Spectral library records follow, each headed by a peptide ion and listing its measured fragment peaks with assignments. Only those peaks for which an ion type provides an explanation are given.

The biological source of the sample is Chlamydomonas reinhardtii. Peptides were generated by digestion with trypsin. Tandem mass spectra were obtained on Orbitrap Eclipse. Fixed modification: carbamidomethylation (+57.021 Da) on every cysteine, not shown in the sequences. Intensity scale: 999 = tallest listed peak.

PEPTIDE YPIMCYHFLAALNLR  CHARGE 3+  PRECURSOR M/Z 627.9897
261.1229, 264 "b2"
483.2041, 451 "b7^2"
515.3300, 301 "y4"
573.6340, 885 "y14^3"
586.3673, 370 "y5"
657.4041, 722 "y6"
689.3593, 461 "y11^2"
754.8776, 766 "y12^2"
770.4877, 999 "y7"
811.4201, 570 "y13^2"
917.5552, 787 "y8"
ID confidence: 99%

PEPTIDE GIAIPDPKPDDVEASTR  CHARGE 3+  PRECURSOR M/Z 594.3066
157.1334, 114 "internal IA-CO"
171.1127, 236 "b2"
185.1284, 46 "internal IA"
213.0871, 65 "internal PD"
226.1549, 260 "internal PK"
242.1496, 661 "b3"
327.2386, 148 "a4"
355.2333, 136 "b4"
434.2352, 70 "y4"
495.2301, 73 "y9^2"
563.2785, 62 "y5"
607.8044, 749 "y11^2"
662.3455, 52 "y6"
665.3193, 34 "y12^2"
713.8441, 999 "y13^2"
770.3881, 87 "y14^2"
777.3747, 51 "y7"
805.9046, 241 "y15^2"
989.4528, 601 "y9"
1214.5959, 47 "y11"
ID confidence: 99%